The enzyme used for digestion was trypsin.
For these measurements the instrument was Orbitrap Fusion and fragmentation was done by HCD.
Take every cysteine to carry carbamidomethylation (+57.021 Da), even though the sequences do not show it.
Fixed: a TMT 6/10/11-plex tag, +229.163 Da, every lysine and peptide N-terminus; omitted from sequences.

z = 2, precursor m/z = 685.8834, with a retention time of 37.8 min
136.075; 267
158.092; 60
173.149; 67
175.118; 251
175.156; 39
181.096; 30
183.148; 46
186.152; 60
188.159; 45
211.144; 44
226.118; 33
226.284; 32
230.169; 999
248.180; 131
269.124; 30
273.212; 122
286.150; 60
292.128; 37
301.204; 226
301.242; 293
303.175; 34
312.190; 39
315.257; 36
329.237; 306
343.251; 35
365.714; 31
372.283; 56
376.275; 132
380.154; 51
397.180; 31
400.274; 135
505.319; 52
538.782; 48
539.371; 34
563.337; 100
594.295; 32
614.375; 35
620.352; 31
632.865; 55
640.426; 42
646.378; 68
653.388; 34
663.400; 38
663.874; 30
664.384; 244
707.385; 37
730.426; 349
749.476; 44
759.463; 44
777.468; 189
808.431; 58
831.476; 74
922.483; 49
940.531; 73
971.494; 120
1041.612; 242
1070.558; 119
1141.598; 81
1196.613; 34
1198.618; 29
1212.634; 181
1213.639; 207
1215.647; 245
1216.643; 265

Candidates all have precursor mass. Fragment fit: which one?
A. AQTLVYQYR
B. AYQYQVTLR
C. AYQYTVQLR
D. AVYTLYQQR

D. Looking at matched b and y ions, we get 3 for A, 3 for B, 3 for C and 13 for D.

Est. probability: 0.99
Peak labels: 175.118 y1; 303.175 y2; 594.295 y4; 707.385 y5; 808.431 y6; 971.494 y7; 1070.558 y8; 301.204 b1; 400.274 b2; 563.337 b3; 664.384 b4; 777.468 b5; 940.531 b6; 158.092 y1-17; 286.150 y2-17; 646.378 b4-18; 759.463 b5-18; 273.212 a1; 372.283 a2; 749.476 a5; 136.075 imm(Y); 230.169 cleaved tag